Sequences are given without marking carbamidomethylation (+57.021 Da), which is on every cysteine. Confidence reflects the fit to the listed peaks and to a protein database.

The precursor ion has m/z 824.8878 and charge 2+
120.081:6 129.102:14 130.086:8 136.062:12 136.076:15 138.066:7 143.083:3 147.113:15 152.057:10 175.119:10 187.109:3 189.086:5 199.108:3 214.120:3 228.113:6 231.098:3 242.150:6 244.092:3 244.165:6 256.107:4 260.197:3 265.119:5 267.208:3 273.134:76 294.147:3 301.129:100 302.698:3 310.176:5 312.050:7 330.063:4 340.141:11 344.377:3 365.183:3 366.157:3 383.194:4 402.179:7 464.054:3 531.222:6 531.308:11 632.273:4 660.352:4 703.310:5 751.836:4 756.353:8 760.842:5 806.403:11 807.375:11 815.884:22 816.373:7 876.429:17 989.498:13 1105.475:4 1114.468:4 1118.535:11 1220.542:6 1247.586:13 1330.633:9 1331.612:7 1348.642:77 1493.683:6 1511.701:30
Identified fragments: 147.113 [y1]; 244.165 [y2]; 531.308 [y4]; 660.352 [y5]; 876.429 [y7]; 989.498 [y8]; 1118.535 [y9]; 1247.586 [y10]; 1348.642 [y11]; 1511.701 [y12]; 756.353 [y12(2+)]; 301.129 [b2]; 402.179 [b3]; 531.222 [b4]; 703.310 [b11(2+)]; 751.836 [b12(2+)]; 129.102 [y1-H2O]; 130.086 [y1-NH3]; 1330.633 [y11-H2O]; 1331.612 [y11-NH3]; 1493.683 [y12-H2O]; 273.134 [a2]; 815.884 [parent-H2O(2+)]; 816.373 [parent-NH3(2+)]; 231.098 [internal TE]; 265.119 [internal YT]; 136.076 [Imm-Y]
Call: HYTEEISEEMRPK
Est. probability: 0.99
Not ruled out: none
Precursor mass error: +2.9 ppm
Matched intensity: 73%
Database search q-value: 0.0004
Source protein: 39S ribosomal protein L30, mitochondrial (mrpl-30, Q9UA63)
Species: Caenorhabditis elegans

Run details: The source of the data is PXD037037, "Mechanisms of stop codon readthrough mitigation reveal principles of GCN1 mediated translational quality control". The study covers Caenorhabditis elegans and Homo sapiens. Protein digestion was performed with trypsin. The measurements used Q Exactive HF as the mass spectrometer and HCD for fragmentation.